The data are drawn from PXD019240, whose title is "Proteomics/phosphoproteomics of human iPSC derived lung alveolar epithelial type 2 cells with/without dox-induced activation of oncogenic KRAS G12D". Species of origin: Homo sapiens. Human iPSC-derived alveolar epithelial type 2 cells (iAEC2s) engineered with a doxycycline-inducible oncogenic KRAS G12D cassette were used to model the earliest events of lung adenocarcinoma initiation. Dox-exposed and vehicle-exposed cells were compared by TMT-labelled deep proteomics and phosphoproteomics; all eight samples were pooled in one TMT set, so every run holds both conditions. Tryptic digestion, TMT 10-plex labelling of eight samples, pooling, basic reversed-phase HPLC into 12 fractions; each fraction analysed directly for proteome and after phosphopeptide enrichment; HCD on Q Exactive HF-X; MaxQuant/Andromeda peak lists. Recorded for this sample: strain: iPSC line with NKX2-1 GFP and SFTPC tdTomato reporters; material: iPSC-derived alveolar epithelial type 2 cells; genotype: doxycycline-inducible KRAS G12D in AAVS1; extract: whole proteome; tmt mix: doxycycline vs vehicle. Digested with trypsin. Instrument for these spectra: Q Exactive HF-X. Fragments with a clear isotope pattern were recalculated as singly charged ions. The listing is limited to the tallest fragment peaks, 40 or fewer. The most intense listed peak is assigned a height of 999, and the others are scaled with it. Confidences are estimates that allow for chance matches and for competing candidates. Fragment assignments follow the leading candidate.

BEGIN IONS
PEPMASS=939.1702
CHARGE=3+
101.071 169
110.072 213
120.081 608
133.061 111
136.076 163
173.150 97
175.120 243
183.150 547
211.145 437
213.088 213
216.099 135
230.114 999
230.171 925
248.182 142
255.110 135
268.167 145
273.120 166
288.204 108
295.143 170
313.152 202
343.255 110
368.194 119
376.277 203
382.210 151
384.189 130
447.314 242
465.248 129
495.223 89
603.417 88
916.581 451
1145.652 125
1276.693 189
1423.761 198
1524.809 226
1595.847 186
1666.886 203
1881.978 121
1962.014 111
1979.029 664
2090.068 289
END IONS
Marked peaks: 175.120 = y(1) +R, 603.417 = y(3) +K(tmt)A, 916.581 = y(6) +AIE, 1145.652 = y(8) +ND, 1276.693 = y(9) +M, 1423.761 = y(10) +F, 1524.809 = y(11) +T, 1595.847 = y(12) +A, 1666.886 = y(13) +A, 1881.978 = y(15) +SQ, 1979.029 = y(16) +P, 211.145 = b(2) +LP, 1962.014 = y(16)-17, 2090.068 = y(17)-17, 183.150 = a(2), 216.099 = internal-NT, 255.110 = internal-GNT-18, 268.167 = internal-PIG, 273.120 = internal-GNT, 295.143 = internal-QPS-18, 313.152 = internal-QPS, 382.210 = internal-PIGN, 384.189 = internal-PSQA, 101.071 = immonium Q, 120.081 = immonium F, 230.171 = whole tag
ID: LPIGNTIQPSQAATFMNDAIEK(tmt)AR, probability 99%
PTMs: a TMT 6/10/11-plex tag on K22; Elemental formula: C120[13C]4H204N33[15N]O38S; Backbone bonds with an ion: 12 of 23; Protein: U4/U6 small nuclear ribonucleoprotein Prp3 (PRPF3, O43395); Observed mass: 2814.489 Da; Order not fixed by the main ion series: L1-P2, I3-Q8, S10-Q11, N17-D18, A19-E21, K22-A23